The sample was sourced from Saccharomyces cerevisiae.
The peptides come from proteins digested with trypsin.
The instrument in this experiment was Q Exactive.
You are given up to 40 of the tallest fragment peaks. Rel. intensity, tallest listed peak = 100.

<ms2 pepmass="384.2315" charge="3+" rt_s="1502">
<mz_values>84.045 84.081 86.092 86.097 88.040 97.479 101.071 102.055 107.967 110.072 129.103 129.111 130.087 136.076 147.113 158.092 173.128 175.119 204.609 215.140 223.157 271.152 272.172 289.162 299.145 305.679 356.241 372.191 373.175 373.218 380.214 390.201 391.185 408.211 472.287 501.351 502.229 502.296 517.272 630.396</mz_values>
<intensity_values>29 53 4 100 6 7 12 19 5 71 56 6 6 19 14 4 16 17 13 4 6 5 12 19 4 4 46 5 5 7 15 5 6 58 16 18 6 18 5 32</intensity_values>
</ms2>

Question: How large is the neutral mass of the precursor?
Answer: 1149.673 Da, the result of (m/z minus 1.00728) times 3.

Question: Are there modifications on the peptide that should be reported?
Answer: No.

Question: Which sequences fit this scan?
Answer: RNHIEVVRK [confident, 98%]

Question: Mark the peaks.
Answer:
86.097  imm L/I
110.072  imm H
408.211  b3
129.103  y1-H2O
84.081  imm K-NH3
630.396  y5
84.045  imm E-H2O
102.055  imm E
501.351  y4
380.214  a3
147.113  y1
204.609  b3++
391.185  b3-NH3
130.087  y1-NH3
129.111  a1
271.152  b2
390.201  b3-H2O

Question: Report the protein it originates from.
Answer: rRNA biogenesis protein RRP5 (RRP5, Q05022), residues 1615 to 1623.

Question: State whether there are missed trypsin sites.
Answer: Yes: after R1 and R8 (2 in all).